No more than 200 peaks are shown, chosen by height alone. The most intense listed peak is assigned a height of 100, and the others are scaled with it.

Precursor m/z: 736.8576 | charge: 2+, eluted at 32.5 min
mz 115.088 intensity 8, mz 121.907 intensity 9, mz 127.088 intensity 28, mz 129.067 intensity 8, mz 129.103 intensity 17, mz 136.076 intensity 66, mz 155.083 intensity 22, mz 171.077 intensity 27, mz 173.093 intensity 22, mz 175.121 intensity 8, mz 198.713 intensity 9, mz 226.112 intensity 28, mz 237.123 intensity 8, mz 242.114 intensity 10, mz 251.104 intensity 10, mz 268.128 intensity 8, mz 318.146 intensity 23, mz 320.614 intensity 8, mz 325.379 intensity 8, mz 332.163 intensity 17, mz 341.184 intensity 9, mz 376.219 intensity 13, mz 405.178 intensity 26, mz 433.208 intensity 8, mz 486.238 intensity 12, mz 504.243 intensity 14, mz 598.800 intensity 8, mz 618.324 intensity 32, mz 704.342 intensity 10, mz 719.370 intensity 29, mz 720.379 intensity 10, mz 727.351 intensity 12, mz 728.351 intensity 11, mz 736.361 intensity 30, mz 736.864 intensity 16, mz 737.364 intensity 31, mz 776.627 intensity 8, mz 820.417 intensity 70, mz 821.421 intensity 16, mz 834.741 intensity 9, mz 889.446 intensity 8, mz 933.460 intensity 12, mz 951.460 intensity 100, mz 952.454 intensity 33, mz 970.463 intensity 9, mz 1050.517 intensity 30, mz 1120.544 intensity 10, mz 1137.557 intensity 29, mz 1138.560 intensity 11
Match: ATYSVMTTGGQSAAK [very high]
Molecular formula: C61H101N17O23S; Monoisotopic mass: 1471.6977 Da; Precursor mass error: +2.0 ppm; Backbone bonds with an ion: 8 of 14; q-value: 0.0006; Measured neutral mass: 1471.701 Da; Residues the ladder does not order: A1-T2, G9-Q11, S12-K15
Ions assigned:
mz,ion
376.219,y4
618.324,y7
719.370,y8
820.417,y9
951.460,y10
1050.517,y11
1137.557,y12
173.093,b2
129.103,y1-H2O
933.460,y10-H2O
1120.544,y12-NH3
155.083,b2-H2O
318.146,b3-H2O
405.178,b4-H2O
504.243,b5-H2O
251.104,int YS
332.163,int VMT
136.076,Imm-Y
720.379,y8 isotope
821.421,y9 isotope
1138.560,y12 isotope

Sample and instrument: The study's record names Anolis carolinensis and Pogona vitticeps. Conditions of this sample: material: back skin. The proteins underwent trypsin digestion. The instrument was Orbitrap Exploris 480, and the fragmentation method was HCD.